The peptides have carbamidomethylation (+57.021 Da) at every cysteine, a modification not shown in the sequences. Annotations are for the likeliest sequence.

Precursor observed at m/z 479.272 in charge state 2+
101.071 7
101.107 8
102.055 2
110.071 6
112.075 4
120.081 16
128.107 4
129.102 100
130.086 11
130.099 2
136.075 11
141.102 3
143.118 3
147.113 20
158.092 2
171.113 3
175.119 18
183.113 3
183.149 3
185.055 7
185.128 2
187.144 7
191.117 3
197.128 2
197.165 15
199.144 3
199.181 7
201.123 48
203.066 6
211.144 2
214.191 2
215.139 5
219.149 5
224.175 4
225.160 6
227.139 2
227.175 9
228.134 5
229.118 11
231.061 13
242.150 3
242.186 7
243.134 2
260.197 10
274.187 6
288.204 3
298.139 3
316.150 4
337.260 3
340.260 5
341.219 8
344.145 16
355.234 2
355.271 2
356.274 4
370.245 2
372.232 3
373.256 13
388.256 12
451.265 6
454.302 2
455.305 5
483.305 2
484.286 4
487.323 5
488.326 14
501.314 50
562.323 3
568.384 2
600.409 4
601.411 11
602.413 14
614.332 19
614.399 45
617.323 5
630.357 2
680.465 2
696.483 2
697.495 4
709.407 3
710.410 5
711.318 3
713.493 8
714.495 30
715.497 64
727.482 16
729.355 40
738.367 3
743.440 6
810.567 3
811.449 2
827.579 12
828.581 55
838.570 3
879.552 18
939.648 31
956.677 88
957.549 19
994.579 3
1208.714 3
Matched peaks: y(1) 175.119, y(2) 274.187, y(3) 373.256, y(4) 501.314, y(5) 614.399, y(6) 727.482, b(2) 231.061, b(3) 344.145, y(1)-17 158.092, y(4)-18 483.305, y(4)-17 484.286, a(2) 203.066, a(3) 316.150, immonium Q 101.071
Peptide call: DDLLQVVR
How sure: 99%
Could also be: nothing close
Mods: none; Molecular formula: C41H72N12O14; Backbone bonds with an ion: 6 of 7; Stretches of unproven order: none

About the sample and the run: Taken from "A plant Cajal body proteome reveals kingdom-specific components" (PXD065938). The specimen is from Nicotiana benthamiana. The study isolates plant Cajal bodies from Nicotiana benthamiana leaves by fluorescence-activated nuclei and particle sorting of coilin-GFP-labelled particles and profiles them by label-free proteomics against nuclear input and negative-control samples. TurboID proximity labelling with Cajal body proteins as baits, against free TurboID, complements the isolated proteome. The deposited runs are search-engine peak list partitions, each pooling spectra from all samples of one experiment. Conditions of this sample: material: leaf nuclear fractions and isolated Cajal bodies; extract: fluorescence-activated sorted nuclei and particles, crosslink reversed; method: label-free, Orbitrap Exploris 480, top20 HCD; pooled peak list. Digestion was done with trypsin. Note that fragments of known charge are reported as if singly charged.